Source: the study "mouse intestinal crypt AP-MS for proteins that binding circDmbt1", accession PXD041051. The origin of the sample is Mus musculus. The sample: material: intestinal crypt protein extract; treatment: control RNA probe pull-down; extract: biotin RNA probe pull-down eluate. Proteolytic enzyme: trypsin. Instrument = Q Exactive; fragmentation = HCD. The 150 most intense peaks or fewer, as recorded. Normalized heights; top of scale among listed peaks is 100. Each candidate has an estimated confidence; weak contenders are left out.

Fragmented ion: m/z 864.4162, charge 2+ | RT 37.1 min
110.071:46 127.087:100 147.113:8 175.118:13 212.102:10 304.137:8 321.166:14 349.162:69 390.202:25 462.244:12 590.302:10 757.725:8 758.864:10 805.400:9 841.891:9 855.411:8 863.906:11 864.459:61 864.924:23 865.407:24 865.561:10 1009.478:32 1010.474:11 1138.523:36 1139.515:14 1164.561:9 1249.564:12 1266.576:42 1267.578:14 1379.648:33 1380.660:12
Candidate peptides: not identified
Measured neutral mass: 1726.818 Da